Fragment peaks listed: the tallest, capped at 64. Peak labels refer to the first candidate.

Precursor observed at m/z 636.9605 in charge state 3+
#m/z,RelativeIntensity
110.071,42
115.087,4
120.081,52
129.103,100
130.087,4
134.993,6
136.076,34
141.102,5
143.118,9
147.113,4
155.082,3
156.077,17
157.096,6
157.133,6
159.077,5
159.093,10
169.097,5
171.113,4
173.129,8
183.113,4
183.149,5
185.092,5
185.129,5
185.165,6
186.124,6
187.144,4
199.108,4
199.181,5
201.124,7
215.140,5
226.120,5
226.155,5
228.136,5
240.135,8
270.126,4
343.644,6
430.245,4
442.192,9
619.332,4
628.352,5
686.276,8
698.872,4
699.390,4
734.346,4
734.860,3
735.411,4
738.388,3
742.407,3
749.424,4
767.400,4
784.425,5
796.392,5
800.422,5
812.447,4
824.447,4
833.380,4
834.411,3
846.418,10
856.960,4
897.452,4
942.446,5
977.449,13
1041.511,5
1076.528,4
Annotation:
Imm-H	110.071
Imm-F	120.081
Imm-Y	136.076
a2+	157.096
b2+	185.092
a3+	228.136
b5+	442.192
b7+	686.276
y12++	734.346
y7+	846.418
y8+	977.449
y9+	1076.528
Plausible peptides:
1. PSADAPM(+15.99)FVMGVNHEKY	probable
Formula: C84H125N21O26S2; Calculated monoisotopic mass: 1907.8546 Da; Error: +2.7 ppm; Source protein: Glyceraldehyde-3-phosphate dehydrogenase (GAPDH, P04406); Neutral mass: 1907.860 Da; Stretches of unproven order: P1-S2, A3-A5, P6-M7, G11-Y17

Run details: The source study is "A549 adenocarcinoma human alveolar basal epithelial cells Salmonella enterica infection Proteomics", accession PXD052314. Species in the dataset: Escherichia coli and Homo sapiens. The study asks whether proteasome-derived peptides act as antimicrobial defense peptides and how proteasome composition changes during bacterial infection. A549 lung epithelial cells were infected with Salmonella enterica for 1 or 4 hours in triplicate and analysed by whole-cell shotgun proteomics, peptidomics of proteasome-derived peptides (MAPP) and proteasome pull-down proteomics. The sample: strain: A549; material: cells. No digest: the peptides were measured without adding a protease. How were the spectra acquired? On Orbitrap Exploris 480, using HCD.